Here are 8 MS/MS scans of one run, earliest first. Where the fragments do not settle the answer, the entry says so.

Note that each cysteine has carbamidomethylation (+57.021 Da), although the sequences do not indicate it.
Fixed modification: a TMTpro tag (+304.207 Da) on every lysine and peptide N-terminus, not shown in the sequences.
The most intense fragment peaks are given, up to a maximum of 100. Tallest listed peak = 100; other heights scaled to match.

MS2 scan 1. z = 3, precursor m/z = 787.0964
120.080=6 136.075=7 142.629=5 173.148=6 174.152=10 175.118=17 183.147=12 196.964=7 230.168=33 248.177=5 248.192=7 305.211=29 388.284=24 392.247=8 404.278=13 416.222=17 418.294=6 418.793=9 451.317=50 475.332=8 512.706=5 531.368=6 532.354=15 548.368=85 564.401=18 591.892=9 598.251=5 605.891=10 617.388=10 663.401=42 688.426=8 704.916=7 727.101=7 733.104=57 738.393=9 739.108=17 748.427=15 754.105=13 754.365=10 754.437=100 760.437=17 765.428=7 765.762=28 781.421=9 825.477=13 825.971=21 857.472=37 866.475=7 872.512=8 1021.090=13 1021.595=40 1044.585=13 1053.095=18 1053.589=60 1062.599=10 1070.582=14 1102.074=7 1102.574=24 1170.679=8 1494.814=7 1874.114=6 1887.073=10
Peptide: VKLNFDM(+15.99)TAS(+79.97)PK
Confidence in the match: 99%
Modifications: oxidation on M7 and phosphorylation on S10; Species: Homo sapiens; Neutral mass: 2358.267 Da
Labelled peaks:
ion	m/z
immonium F	120.080
cleaved tag	305.211
b1	404.278
b2++	418.793
y1	451.317
b3++	475.332
b4++	532.354
y2	548.368
b5++	605.891
y3-H3PO4	617.388
b6++	663.401
y4-H3PO4	688.426
precursor-H3PO4+++	754.437
precursor-CH4SO+++	765.762
precursor-NH3+++	781.421
b10-H3PO4++	857.472

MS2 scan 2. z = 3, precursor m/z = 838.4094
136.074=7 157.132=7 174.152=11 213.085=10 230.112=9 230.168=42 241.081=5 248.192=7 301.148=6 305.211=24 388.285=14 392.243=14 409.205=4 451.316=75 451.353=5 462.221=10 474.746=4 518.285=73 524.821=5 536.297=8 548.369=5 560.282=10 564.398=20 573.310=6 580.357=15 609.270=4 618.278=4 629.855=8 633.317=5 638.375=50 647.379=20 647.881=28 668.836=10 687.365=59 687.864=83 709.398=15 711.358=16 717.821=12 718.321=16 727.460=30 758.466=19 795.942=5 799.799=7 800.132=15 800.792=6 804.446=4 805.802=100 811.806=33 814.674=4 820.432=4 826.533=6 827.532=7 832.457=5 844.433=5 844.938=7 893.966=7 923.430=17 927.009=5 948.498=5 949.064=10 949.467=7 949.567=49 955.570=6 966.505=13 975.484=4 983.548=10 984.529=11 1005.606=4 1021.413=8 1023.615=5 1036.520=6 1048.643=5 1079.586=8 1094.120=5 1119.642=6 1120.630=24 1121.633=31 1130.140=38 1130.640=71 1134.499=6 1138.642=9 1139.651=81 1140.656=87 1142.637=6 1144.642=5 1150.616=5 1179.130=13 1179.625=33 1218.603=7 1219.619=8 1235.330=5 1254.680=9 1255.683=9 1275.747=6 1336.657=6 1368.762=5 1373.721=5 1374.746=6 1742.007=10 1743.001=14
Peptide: SYSS(+79.97)PDITQAIQEEEK
Confidence in the match: 65%
Alternatives: SYS(+79.97)SPDITQAIQEEEK [25%]
The peaks do not settle the modification site.
Neutral mass: 2512.206 Da
Labelled peaks, assuming the first:
ion	m/z
immonium Y	136.074
cleaved tag	305.211
b1	392.243
y1	451.316
y5-H2O++	474.746
y2	580.357
y3	709.398
b4-H3PO4	711.358
y4-H2O	820.432
y12-NH3++	844.433
y12-NH3++ M+1	844.938
b6-H3PO4	923.430
y5-NH3	949.467
y5	966.505
b6	1021.413
b7-H3PO4	1036.520
y6	1079.586
b7	1134.499
y7	1150.616
b10-H3PO4	1336.657

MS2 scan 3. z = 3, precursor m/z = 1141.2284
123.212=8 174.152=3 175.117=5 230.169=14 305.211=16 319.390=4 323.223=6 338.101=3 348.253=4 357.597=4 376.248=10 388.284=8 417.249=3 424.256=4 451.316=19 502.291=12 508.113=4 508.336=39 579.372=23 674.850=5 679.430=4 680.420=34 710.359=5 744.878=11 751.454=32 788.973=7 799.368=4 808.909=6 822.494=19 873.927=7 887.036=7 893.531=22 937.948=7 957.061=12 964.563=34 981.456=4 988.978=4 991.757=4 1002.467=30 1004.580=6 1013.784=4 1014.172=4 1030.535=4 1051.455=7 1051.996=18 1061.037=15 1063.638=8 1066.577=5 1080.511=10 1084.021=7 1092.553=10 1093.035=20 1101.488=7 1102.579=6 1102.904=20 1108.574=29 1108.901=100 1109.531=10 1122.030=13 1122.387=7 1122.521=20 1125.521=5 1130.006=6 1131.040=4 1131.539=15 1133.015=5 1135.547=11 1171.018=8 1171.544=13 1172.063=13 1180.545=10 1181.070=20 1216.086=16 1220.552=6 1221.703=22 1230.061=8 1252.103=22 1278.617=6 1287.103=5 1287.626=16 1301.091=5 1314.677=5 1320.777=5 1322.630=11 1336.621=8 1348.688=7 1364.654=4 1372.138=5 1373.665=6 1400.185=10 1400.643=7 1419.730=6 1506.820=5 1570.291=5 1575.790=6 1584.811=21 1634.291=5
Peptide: AISVRGDSEEAS(+79.97)GAEEEVGTVAAAATAGK
Confidence in the match: 99%
Modifications: phosphorylation on S12; Species: Homo sapiens; Neutral mass: 3420.663 Da
Labelled peaks:
ion	m/z
cleaved tag	305.211
a1	348.253
b1	376.248
y1	451.316
b7++	502.291
y2	508.336
y3	579.372
b10++	674.850
y4	680.420
b11++	710.359
b12-H3PO4++	744.878
y5	751.454
b14-H3PO4++	808.909
y6	822.494
y7	893.531
b16-H3PO4++	937.948
y8	964.563
b17-H3PO4++	1002.467
b17++	1051.455
b18-H3PO4++	1051.996
y9	1063.638
b19-H3PO4++	1080.511
precursor-H3PO4+++	1108.574
precursor-H3PO4+++ M+1	1108.901
b20-H3PO4++	1131.040
precursor-NH3+++	1135.547
b20-H2O++	1171.018
b22-H3PO4++	1216.086
b21-H2O++	1220.552
y11	1221.703
y12	1320.777
b25-H3PO4++	1322.630
b10	1348.688
b11	1419.730

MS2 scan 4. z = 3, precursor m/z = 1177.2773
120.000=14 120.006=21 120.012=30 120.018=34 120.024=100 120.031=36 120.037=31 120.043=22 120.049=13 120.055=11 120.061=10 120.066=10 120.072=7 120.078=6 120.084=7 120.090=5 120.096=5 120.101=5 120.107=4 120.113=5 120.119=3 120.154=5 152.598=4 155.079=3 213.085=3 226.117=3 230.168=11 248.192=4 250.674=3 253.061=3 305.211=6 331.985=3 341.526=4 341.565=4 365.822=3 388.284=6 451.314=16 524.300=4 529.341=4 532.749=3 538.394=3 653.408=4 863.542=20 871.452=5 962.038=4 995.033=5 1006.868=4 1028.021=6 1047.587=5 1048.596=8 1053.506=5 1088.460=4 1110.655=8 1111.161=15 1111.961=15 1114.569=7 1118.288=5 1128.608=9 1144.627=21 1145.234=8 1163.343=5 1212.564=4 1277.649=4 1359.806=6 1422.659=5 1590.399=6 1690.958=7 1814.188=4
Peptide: TGQAGS(+79.97)LSGS(+79.97)PKPFSPQLSAPITTK
Confidence in the match: 40%
Alternatives: TGQAGSLS(+79.97)GS(+79.97)PKPFSPQLSAPITTK [20%]; T(+79.97)GQAGSLSGS(+79.97)PKPFSPQLSAPITTK [15%]; TGQAGS(+79.97)LS(+79.97)GSPKPFSPQLSAPITTK [5%]; something else [20%]
The peaks do not settle the modification site.
Species: Homo sapiens; Neutral mass: 3528.810 Da
Labelled peaks, assuming the first:
ion	m/z
immonium F	120.078
cleaved tag	305.211
y1	451.314
y3	653.408
y5	863.542
b12-H3PO4++	871.452
y15++	1110.655
y15++ M+1	1111.161
precursor-H3PO4+++	1144.627
y10	1359.806
y13	1690.958

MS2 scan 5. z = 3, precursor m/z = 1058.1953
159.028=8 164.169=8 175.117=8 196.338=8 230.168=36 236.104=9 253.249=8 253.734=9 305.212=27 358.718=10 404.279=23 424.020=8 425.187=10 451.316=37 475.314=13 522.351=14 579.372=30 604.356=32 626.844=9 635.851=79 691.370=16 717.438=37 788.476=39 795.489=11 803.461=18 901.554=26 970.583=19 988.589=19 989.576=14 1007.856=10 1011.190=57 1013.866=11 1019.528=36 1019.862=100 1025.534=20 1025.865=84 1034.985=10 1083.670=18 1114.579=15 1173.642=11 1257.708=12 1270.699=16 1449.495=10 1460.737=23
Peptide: VAELALSLSS(+79.97)TSDDEPPSSVSHGAK
Confidence in the match: 35%
Alternatives: VAELALSLS(+79.97)STSDDEPPSSVSHGAK [30%]; VAELALSLSSTS(+79.97)DDEPPSSVSHGAK [20%]; VAELALSLSST(+79.97)SDDEPPSSVSHGAK [5%]
The peaks do not settle the modification site.
Species: Homo sapiens; Neutral mass: 3171.564 Da
Labelled peaks, assuming the first:
ion	m/z
cleaved tag	305.212
y4++	358.718
b1	404.279
y1	451.316
b2	475.314
y2	522.351
y3	579.372
b3	604.356
y10-H2O++	626.844
y10++	635.851
y11-H2O++	691.370
b4	717.438
b5	788.476
y5	803.461
b6	901.554
b7-H2O	970.583
b7	988.589
precursor-H3PO4+++	1025.534
b8-H2O	1083.670
y9	1173.642
y10	1270.699

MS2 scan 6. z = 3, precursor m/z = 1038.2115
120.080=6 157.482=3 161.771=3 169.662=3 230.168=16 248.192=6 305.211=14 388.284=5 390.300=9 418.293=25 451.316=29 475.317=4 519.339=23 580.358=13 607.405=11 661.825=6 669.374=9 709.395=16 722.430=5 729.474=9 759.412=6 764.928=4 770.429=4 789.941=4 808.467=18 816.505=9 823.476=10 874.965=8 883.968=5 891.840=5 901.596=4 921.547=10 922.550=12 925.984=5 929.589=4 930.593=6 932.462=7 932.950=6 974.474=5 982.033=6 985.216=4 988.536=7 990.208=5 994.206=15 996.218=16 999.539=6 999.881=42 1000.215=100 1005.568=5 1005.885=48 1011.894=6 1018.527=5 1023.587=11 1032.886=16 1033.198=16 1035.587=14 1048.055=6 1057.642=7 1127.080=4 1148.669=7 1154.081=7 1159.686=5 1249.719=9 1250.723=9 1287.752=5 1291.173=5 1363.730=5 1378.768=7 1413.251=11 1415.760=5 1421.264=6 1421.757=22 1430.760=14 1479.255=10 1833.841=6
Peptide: ITPLSLQTQGS(+79.97)SHETLNIVEEK
Confidence in the match: 40%
Alternatives: ITPLSLQTQGSS(+79.97)HETLNIVEEK [35%]; ITPLSLQT(+79.97)QGSSHETLNIVEEK [25%]
The peaks do not settle the modification site.
Species: Homo sapiens; Neutral mass: 3111.613 Da
Labelled peaks, assuming the first:
ion	m/z
cleaved tag	305.211
a1	390.300
b1	418.293
y1	451.316
b2	519.339
y2	580.358
y3	709.395
b4	729.474
y4	808.467
b5	816.505
a6	901.596
y5	921.547
y5 M+1	922.550
b6	929.589
b14++	932.462
b15-NH3++	974.474
y6	1035.587
b7	1057.642
y7	1148.669
y8	1249.719
y8 M+1	1250.723
y9	1378.768

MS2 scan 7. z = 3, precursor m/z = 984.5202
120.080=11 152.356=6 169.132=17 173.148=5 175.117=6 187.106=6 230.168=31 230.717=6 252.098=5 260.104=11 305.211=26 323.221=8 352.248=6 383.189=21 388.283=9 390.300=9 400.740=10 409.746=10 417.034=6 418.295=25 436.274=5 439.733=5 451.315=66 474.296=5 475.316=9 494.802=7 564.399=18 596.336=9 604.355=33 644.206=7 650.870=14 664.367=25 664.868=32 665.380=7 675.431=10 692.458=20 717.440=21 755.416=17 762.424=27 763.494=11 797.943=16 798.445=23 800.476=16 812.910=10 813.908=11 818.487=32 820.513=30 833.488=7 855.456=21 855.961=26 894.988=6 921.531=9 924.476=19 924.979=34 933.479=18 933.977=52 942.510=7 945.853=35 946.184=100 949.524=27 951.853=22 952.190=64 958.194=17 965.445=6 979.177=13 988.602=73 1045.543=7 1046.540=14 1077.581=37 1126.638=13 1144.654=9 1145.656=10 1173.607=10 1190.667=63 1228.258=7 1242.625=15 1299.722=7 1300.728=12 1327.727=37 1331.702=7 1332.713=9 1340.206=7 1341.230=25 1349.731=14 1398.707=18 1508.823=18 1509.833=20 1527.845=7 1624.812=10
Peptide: LGELTMQLHPVADSS(+79.97)PAGAQIK
Confidence in the match: 85%
Alternatives: LGELTMQLHPVADS(+79.97)SPAGAQIK [10%]
The peaks do not settle the modification site.
Modifications: phosphorylation on S15; Neutral mass: 2950.539 Da
Labelled peaks, assuming the first:
ion	m/z
MQ internal	260.104
cleaved tag	305.211
PVAD internal	383.189
a1	390.300
b1	418.295
y1	451.315
b2	475.316
y7++	494.802
y2	564.399
b3	604.355
b9++	664.367
b9++ M+1	664.868
y3-NH3	675.431
y3	692.458
b4	717.440
b11++	762.424
y4	763.494
b12++	797.943
b12++ M+1	798.445
b5-H2O	800.476
y13++	812.910
b5	818.487
y5	820.513
b13++	855.456
b13++ M+1	855.961
a6	921.531
b15-H3PO4++	933.479
b6	949.524
precursor-H3PO4+++	951.853
precursor-H3PO4+++ M+1	952.190
y7	988.602
b7	1077.581
y9-H3PO4	1144.654
y9-H3PO4 M+1	1145.656
b8	1190.667
y9	1242.625
a9	1299.722
b9	1327.727
y13	1624.812

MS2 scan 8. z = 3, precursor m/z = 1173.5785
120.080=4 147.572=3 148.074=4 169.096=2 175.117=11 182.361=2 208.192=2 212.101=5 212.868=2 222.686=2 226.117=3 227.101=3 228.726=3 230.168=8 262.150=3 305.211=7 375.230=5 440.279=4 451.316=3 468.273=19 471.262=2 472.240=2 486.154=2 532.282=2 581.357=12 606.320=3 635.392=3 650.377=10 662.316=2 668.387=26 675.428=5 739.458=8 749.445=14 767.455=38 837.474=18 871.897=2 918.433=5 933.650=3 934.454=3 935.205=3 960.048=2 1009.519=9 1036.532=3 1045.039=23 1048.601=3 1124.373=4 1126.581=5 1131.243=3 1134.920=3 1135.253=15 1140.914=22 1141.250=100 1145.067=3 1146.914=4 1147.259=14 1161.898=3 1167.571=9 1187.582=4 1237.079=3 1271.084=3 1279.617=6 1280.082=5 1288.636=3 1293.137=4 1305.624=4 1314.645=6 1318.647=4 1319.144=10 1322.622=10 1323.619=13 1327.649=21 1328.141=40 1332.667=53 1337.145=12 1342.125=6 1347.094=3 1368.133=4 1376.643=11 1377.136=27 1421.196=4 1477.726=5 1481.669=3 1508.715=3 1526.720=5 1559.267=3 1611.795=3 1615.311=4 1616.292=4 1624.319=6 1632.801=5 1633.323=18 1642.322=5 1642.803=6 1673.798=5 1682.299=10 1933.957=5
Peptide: YLSVPPSPNISTSESRS(+79.97)PPEGDTTLFLSR
Confidence in the match: 95%
Modifications: phosphorylation on S17; Species: Homo sapiens; Neutral mass: 3517.714 Da
Labelled peaks:
ion	m/z
immonium F	120.080
y1	175.117
PN internal	212.101
PE internal	227.101
y2	262.150
cleaved tag	305.211
y3	375.230
a1	440.279
b1	468.273
b2	581.357
PPSPNI internal	606.320
y5	635.392
b3-H2O	650.377
b3	668.387
a4	739.458
b4-H2O	749.445
b4	767.455
y7	837.474
y15++	871.897
y9	1009.519
b17-H3PO4++	1045.039
b7	1048.601
precursor-H3PO4+++	1140.914
precursor-H2O+++	1167.571
y23-NH3++	1271.084
y12-H2O	1314.645
y25-H3PO4++	1327.649
y25-H3PO4++ M+1	1328.141
y12	1332.667
y25-NH3++	1368.133
y25++	1376.643
y25++ M+1	1377.136
y13-H2O	1481.669

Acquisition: Species in the dataset: Homo sapiens and Bos taurus. Digestion: trypsin. Run on Orbitrap Ascend, fragmented with HCD.